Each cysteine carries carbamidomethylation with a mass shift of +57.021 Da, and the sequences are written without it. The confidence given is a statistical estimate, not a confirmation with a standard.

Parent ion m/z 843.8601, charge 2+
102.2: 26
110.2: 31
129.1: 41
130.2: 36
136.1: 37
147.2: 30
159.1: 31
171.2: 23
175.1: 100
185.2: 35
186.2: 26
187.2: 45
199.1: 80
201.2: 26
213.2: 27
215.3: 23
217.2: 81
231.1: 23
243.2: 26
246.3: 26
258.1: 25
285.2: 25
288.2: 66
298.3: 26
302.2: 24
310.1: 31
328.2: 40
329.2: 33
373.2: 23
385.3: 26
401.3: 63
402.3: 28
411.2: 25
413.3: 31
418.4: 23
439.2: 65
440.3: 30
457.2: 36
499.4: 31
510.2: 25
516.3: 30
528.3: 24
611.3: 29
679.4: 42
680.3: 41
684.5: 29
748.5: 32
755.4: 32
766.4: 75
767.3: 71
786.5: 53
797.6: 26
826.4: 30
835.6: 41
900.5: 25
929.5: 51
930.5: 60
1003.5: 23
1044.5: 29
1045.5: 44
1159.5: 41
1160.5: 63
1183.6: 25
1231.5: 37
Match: (pyro)-QESEADDYSYDLLR - near certain, 99%
PTMs: cyclisation to pyroglutamate on the N-terminus
Elemental formula: C72H103N17O30
Calculated mass: 1685.7057 Da
Error: -0.0 ppm
Share of listed intensity explained: 32%
Backbone bonds with an ion: 11 of 13
Precursor neutral mass: 1685.706 Da
Order not fixed by the main ion series: Q1-S3
Matched peaks: 175.1 (y1), 288.2 (y2), 401.3 (y3), 516.3 (y4), 679.4 (y5), 766.4 (y6), 929.5 (y7), 1044.5 (y8), 1159.5 (y9), 328.2 (b3), 457.2 (b4), 528.3 (b5), 310.1 (b3-H2O), 439.2 (b4-H2O), 510.2 (b5-H2O), 213.2 (a2), 136.1 (immonium Y)

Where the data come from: Taxon: Salmonella phage SPN3US. Sample conditions: material: cells; medium: M9CA medium with glucose. Proteins were cut into peptides with trypsin. Mass spectrometer used: Orbitrap Fusion Lumos. Fragment m/z values are accurate only to about 0.5.